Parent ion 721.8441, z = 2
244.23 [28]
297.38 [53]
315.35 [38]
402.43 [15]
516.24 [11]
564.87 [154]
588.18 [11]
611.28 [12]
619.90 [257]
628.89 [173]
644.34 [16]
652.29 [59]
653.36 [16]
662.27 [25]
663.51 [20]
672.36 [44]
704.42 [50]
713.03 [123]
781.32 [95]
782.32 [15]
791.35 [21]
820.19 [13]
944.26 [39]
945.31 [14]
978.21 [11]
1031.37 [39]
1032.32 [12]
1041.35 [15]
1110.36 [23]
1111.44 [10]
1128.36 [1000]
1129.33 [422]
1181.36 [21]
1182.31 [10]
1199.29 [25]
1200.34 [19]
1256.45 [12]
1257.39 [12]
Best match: VSQPSYESYSAPK (confidence 99%)
Error: +0.8 ppm
Backbone bonds with an ion: 9 of 12
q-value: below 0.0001
Protein: Cuticular protein (BEMITA_LOCUS4202, A0A9P0C8N0)
Measured neutral mass: 1441.674 Da
Explained peaks: {"244.23": "y2+", "564.87": "y10++", "619.90": "y11-H2O++", "628.89": "y11++", "652.29": "y6+", "653.36": "y6+ isotope", "662.27": "b6+", "672.36": "y12++", "713.03": "prec-H2O++", "781.32": "y7+", "782.32": "y7+ isotope", "791.35": "b7+", "944.26": "y8+", "945.31": "y8+ isotope", "1031.37": "y9+", "1032.32": "y9+ isotope", "1041.35": "b9+", "1128.36": "y10+", "1129.33": "y10+ isotope", "1181.36": "b11-H2O+", "1199.29": "b11+", "1200.34": "b11+ isotope"}

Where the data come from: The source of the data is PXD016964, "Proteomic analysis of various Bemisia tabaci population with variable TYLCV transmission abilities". The material is from Bemisia tabaci. Experimental condition: material: whole adult insects; medium: cotton seedlings. enzyme=trypsin. Measurements were performed with LTQ Orbitrap Velos as the instrument. Fragment masses are of low resolution, good to about 0.5 m/z.